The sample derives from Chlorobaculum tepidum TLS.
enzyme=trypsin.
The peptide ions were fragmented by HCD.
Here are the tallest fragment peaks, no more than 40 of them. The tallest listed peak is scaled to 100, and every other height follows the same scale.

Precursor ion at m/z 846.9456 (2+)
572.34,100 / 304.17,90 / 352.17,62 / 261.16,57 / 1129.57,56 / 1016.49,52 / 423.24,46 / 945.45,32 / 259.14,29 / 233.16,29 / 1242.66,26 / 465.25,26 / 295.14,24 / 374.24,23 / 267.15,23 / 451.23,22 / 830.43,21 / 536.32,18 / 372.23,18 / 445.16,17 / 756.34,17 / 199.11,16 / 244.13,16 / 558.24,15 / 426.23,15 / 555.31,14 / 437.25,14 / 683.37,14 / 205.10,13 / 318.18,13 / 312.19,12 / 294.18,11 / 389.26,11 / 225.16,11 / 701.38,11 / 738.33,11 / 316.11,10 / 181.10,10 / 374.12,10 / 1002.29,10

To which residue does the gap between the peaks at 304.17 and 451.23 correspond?
They sit 147.06 apart, and that matches phenylalanine (F) (residue mass 147.07).

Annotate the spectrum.
y2 +NK at 261.16 | y3 +I at 374.24 | y5 +PT at 572.34 | y6 +E at 701.38 | y7 +E at 830.43 | y8 +D at 945.45 | y9 +A at 1016.49 | y10 +L at 1129.57 | y11 +I at 1242.66 | b3 +VGF at 304.17 | b4 +F at 451.23 | y2-NH3 at 244.13 | y5-NH3 at 555.31 | y6-H2O at 683.37 | a4 at 423.24 | int PT-H2O at 181.10 | int PT at 199.11 | int GF at 205.10 | int FF-CO at 267.15 | int PTI-H2O at 294.18 | int FF at 295.14 | int PTI at 312.19 | int ADE at 316.11 | int GFF at 352.17 | int DEE at 374.12 | int PTIN at 426.23 | int ADEE at 445.16 | int GFFI at 465.25

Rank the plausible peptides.
VGFFILADEEPTINK [secure]

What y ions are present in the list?
y2, y3, y5, y6, y7, y8, y9, y10 and y11.

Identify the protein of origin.
Magnesium-protoporphyrin IX monomethyl ester oxidative cyclase, 66 kDa subunit (bchE, H2VFK1), residues 242 to 256.

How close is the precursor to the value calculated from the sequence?
The calculated m/z is 846.9458, so the error is -0.2 ppm.